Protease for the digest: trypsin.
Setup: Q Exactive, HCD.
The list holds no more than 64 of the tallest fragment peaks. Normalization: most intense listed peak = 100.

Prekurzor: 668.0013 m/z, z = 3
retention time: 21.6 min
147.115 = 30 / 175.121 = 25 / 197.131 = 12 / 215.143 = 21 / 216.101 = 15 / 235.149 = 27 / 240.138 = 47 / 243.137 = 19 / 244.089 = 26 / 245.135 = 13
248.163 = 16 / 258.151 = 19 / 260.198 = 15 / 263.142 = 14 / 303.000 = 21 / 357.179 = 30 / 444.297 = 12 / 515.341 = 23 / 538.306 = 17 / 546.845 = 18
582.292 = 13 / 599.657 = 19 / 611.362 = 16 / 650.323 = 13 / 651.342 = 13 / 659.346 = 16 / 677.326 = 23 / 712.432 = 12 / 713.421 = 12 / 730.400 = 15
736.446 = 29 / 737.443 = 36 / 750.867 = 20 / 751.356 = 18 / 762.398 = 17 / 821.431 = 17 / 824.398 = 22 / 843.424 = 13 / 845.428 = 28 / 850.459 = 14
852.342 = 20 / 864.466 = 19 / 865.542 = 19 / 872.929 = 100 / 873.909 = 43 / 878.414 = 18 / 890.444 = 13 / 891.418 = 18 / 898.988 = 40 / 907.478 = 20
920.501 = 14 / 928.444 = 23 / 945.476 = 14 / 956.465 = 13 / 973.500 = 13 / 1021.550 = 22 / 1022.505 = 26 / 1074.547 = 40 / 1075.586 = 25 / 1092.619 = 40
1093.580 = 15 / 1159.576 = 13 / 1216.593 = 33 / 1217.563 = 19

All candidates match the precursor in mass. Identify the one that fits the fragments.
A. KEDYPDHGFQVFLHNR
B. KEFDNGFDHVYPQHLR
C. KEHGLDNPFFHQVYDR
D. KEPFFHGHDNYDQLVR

D
Looking at matched b and y ions, we get 2 for A, 2 for B, 3 for C and 9 for D.

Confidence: 98%
Annotation: [(872.929, "y14 2+"), (240.138, "b2-H2O"), (1216.593, "y10"), (1022.505, "y8"), (175.121, "y1"), (928.444, "y15-H2O 2+"), (677.326, "y11 2+"), (515.341, "y4"), (824.398, "y13 2+"), (750.867, "y12 2+"), (907.478, "y7"), (258.151, "b2"), (843.424, "b7"), (890.444, "y7-NH3"), (1159.576, "y9")]